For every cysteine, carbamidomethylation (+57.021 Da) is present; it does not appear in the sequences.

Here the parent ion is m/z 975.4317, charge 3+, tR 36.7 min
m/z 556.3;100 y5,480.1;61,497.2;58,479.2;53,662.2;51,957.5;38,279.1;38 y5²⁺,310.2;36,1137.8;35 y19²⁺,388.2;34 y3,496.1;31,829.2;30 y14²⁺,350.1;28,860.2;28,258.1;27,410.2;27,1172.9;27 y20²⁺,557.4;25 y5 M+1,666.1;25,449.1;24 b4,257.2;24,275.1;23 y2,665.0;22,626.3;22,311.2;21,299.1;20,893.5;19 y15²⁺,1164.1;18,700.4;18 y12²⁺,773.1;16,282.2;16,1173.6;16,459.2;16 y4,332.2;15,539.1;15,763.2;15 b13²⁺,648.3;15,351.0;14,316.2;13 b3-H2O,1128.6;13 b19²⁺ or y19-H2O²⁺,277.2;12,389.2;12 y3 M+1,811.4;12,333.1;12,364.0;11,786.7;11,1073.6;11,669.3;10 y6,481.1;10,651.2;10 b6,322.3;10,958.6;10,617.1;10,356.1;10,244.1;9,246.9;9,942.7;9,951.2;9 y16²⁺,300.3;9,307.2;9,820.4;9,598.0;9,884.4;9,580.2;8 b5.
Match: AVYDMAEEDDEQEDDRDQTLPALQK
How sure: 99%
Next best: none
Modified residues: none
Molecular formula: C120H186N32O51S
Theoretical neutral mass: 2923.2665 Da
Error: +2.3 ppm
Intensity explained: 35%
Protein match: DNA topoisomerase 3 (topB, P96583)
Protein's organism: Bacillus subtilis

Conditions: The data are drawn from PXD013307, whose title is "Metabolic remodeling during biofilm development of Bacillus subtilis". The origin of the sample is Bacillus subtilis subsp. subtilis NCIB 3610 = ATCC 6051 = DSM 10. Sample conditions: strain: NCIB 3610; material: pellicle biofilm cells; time: 28 h. Peptides were generated by digestion with trypsin. Tandem mass spectra were obtained by HCD. Fragment m/z values are accurate only to about 0.5.